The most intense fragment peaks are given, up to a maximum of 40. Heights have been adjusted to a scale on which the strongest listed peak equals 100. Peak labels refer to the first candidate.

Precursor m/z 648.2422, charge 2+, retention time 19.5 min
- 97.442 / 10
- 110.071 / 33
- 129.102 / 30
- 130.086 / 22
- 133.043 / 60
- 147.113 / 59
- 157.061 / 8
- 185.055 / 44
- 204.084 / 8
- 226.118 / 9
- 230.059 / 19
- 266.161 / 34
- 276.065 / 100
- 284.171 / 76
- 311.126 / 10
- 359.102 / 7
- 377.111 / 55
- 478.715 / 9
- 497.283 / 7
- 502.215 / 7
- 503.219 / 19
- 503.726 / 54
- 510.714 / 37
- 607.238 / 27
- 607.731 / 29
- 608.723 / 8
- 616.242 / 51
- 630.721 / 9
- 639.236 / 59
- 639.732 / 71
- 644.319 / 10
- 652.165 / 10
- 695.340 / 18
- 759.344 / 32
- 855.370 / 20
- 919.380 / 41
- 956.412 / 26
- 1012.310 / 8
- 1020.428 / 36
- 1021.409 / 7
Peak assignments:
  147.113 y1 +K
  284.171 y2 +H
  497.283 y4 +NV
  644.319 y5 +M[+15.9949]
  759.344 y6 +D
  919.380 y7 +C[+57.0215]
  1020.428 y8 +T
  510.714 y8^2
  276.065 b2 +C[+57.0215]D
  377.111 b3 +T
  652.165 b5 +C[+57.0215]D
  1012.310 b8 +M[+15.9949]NV
  129.102 y1-H2O
  130.086 y1-NH3
  266.161 y2-H2O
  855.370 y7-CH4SO
  478.715 y8-CH4SO^2
  359.102 b3-H2O
  133.043 a1
  616.242 precursor-CH4SO^2
  639.236 precursor-H2O^2
  639.732 precursor-NH3^2
  110.071 Imm-H
Proposed peptides:
1. C[+57.0215]DTC[+57.0215]DM[+15.9949]NVHK [99%]
Formula: C48H78N16O20S3 | Calculated monoisotopic mass: 1294.4740 Da | Intensity explained: 74% | From protein: Protein kinase C alpha type (PRKCA, P17252) | Residues: 132-141 | Organism: Homo sapiens | Measured neutral mass: 1294.470 Da | Order not fixed by the main ion series: C1-D2, N7-V8

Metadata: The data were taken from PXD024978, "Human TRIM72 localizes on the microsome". Sample organism: Homo sapiens. Sample conditions: strain: HEK293T; material: TRIM72-bound microvesicle fraction (size exclusion chromatography); genotype: overexpression of 2xStrep-tagged human TRIM72; time: 48 h after transfection; extract: streptactin affinity purification and size exclusion fraction, FASP digest. Digestion: trypsin. Fragmentation was carried out by HCD, with Q Exactive as the instrument.